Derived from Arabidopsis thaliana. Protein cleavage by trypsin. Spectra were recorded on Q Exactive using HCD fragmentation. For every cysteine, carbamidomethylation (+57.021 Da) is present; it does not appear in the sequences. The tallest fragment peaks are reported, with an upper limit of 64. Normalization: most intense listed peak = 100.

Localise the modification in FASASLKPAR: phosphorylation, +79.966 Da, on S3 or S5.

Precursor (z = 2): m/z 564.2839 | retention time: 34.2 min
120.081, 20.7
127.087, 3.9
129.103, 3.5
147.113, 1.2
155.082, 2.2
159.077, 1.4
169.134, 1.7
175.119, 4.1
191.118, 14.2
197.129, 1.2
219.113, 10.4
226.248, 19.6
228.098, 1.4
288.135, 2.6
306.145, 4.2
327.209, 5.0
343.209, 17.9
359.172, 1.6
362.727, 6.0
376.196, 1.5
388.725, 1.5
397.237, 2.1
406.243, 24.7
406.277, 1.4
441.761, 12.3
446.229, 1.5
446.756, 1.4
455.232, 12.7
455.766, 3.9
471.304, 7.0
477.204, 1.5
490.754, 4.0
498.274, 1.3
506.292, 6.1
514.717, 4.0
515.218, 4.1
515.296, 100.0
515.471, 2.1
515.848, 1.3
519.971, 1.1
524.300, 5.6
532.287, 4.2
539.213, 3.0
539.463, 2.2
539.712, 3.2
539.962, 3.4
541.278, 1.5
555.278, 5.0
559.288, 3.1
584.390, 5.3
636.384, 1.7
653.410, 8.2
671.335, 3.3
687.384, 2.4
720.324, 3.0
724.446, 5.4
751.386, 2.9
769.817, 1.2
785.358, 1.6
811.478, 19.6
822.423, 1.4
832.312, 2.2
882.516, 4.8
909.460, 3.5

A fit to b3 at 306.145, y6²⁺ at 376.196 and y6 at 751.386 is obtained with S5 and not with S3. Localized to S5: FASAS[Phospho]LKPAR.

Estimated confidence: 0.99
Assigned peaks: 120.08 immonium F; 159.08 int(AS); 175.12 y1; 191.12 a2; 219.11 b2; 288.14 b3-H2O; 306.15 b3; 327.21 y6-H3PO4²⁺; 343.21 y3; 359.17 b4-H2O; 362.73 y7-H3PO4²⁺; 376.20 y6²⁺; 406.24 y8-H3PO4²⁺; 441.76 y9-H3PO4²⁺; 446.23 y8-H2O²⁺; 455.23 y8²⁺; 471.30 y4; 490.75 y9²⁺; 515.30 parent-H3PO4²⁺; 555.28 parent-H2O²⁺; 559.29 b6-H3PO4; 584.39 y5; 653.41 y6-H3PO4; 687.38 b7-H3PO4; 724.45 y7-H3PO4; 751.39 y6; 785.36 b7; 811.48 y8-H3PO4; 822.42 y7; 882.52 y9-H3PO4; 909.46 y8